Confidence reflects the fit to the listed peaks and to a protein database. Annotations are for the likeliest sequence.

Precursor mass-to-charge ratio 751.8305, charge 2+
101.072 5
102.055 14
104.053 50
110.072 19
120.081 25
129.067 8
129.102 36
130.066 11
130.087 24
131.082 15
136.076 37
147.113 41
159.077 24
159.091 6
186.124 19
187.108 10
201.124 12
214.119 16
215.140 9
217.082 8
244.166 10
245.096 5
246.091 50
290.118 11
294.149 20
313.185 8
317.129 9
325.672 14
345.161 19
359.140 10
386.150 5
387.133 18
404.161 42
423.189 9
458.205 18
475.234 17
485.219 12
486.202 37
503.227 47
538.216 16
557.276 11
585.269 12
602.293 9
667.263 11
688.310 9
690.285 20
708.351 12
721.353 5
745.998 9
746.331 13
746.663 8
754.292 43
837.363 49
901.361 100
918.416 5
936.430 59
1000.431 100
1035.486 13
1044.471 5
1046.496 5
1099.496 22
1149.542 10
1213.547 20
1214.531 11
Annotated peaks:
  901.36 y7
  1000.43 y8
  936.43 y8-64
  104.05 imm(M)
  246.09 int MN
  837.36 y7-64
  503.23 b5
  754.29 y6
  404.16 b4
  147.11 y1
  486.20 b5-17
  129.10 y1-18
  120.08 imm(F)
  130.09 y1-17
  159.08 b2
  1099.50 y9
  294.15 y2
  1213.55 y10
  345.16 int MNV
  186.12 int NV-28
  387.13 b4-17
  475.23 a5
  538.22 y4
  214.12 int NV
  131.08 a2
  102.06 imm(E)
  485.22 b5-18
  585.27 b6-17
  667.26 y5
  290.12 b3
  1149.54 y10-64
  602.29 b6
  423.19 y3
  317.13 int AMN
  217.08 int SE
  313.19 int NVV
  386.15 b4-18
Leading candidate: SAMNVVFSEDEM(ox)K
Confidence: very strong
Chemical formula: C62H99N15O24S2 | Theoretical neutral mass: 1501.6429 Da | Intensity explained: 78% | From protein: Carbamoyl-phosphate synthase [ammonia], mitochondrial (CPS1, P31327) | Residues: 1137-1149 | Species: Homo sapiens | Neutral mass: 1501.646 Da | Order not fixed by the main ion series: S1-A2

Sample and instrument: Organism of origin: Homo sapiens. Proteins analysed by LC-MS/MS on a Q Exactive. Sample details: method: Q Exactive, LC-MS/MS. Acquired with HCD fragmentation.